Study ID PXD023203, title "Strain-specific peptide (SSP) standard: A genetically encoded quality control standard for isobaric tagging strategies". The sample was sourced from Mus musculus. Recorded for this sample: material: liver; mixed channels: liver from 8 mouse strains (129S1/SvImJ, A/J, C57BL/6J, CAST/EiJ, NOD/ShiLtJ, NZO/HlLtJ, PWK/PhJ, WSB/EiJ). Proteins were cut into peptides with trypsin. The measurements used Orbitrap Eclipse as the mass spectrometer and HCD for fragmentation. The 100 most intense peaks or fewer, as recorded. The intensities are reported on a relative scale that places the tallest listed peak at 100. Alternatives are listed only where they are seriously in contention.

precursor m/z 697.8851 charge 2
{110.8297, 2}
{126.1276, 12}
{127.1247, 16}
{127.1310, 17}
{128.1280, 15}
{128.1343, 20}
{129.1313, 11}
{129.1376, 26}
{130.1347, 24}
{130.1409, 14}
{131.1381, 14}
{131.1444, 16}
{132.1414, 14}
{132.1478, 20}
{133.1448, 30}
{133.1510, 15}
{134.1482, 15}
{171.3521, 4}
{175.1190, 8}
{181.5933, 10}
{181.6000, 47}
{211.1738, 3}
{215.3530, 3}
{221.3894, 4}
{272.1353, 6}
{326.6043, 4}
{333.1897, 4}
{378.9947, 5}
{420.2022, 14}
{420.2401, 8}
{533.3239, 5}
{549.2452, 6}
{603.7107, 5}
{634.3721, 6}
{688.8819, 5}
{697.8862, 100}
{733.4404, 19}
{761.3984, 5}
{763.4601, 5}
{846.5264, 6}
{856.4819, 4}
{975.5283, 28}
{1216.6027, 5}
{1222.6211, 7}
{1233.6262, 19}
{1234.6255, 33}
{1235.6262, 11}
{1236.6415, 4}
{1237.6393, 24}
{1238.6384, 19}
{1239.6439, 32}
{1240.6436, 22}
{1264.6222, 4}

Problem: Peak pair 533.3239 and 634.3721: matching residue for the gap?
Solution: Peak-to-peak difference 101.0482; matches threonine (T), residue mass 101.0477.

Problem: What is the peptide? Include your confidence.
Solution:
- [TMTpro]-DLTVLEMNR, confident

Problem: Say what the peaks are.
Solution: 126.1276 -> tag reporter; 127.1247 -> tag reporter; 127.1310 -> tag reporter; 128.1280 -> tag reporter; 128.1343 -> tag reporter; 129.1313 -> tag reporter; 129.1376 -> tag reporter; 130.1347 -> tag reporter; 130.1409 -> tag reporter; 131.1381 -> tag reporter; 131.1444 -> tag reporter; 132.1414 -> tag reporter; 132.1478 -> tag reporter; 133.1448 -> tag reporter; 133.1510 -> tag reporter; 134.1482 -> tag reporter; 175.1190 -> y1; 272.1353 -> y2-NH3; 420.2022 -> y3; 420.2401 -> b1; 533.3239 -> b2; 549.2452 -> y4; 634.3721 -> b3; 688.8819 -> p-H2O^2; 697.8862 -> p^2; 733.4404 -> b4; 761.3984 -> y6; 846.5264 -> b5; 975.5283 -> y8